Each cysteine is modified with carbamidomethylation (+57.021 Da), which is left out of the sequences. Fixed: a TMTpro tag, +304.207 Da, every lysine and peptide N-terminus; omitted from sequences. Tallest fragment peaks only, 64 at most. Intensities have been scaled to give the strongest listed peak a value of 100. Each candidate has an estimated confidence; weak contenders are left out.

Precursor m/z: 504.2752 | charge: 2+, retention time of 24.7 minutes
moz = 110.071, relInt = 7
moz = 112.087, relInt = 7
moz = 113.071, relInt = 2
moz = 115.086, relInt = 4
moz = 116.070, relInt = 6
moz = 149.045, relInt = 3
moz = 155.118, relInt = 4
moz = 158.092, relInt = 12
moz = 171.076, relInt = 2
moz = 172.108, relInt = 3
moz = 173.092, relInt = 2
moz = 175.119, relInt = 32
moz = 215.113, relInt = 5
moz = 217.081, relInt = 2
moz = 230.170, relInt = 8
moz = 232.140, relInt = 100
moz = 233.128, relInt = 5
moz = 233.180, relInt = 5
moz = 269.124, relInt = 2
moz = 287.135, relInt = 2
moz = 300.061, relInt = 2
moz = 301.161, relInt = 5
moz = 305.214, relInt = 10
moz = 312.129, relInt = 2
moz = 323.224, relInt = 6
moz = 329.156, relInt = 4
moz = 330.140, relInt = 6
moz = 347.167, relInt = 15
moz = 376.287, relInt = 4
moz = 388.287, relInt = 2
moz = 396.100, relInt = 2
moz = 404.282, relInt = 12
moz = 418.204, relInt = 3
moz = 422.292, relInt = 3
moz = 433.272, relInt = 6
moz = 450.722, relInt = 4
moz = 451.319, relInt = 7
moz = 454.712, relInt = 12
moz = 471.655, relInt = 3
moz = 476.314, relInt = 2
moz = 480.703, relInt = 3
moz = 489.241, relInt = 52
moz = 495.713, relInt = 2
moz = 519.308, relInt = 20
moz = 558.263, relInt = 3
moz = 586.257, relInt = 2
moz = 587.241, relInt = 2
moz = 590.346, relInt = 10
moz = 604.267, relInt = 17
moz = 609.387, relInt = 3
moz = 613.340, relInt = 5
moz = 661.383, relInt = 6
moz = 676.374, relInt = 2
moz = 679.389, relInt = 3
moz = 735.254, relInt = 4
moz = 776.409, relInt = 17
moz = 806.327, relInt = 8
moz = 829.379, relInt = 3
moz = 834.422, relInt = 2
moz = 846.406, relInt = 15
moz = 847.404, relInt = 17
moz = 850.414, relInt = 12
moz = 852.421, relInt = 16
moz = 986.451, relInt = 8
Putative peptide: VN[Deamidated]AADGR, 99%
PTMs: deamidation on N2 | Precursor error: -1.0 ppm | Intensity explained: 61% | Bond coverage: 6 of 6 | Source protein: Semaphorin-3C (SEMA3C, Q99985) | Residues: 437-443 | Organism: Homo sapiens | Order not shown by the fragments: none
Ion assignments:
m/z 232.14: y2
m/z 489.24: y5
m/z 175.12: y1
m/z 519.31: b2
m/z 604.27: y6
m/z 776.41: b5
m/z 347.17: y3
m/z 404.28: b1
m/z 158.09: y1-NH3
m/z 590.35: b3
m/z 305.21: intact tag
m/z 112.09: immonium R-NH3
m/z 330.14: y3-NH3
m/z 661.38: b4
m/z 215.11: y2-NH3
m/z 376.29: a1
m/z 329.16: y3-H2O
m/z 418.20: y4
m/z 586.26: y6-H2O
m/z 587.24: y6-NH3

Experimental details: The sample comes from Homo sapiens. Digestion enzyme: trypsin. Note that the data were acquired on Orbitrap Exploris 480 with HCD fragmentation.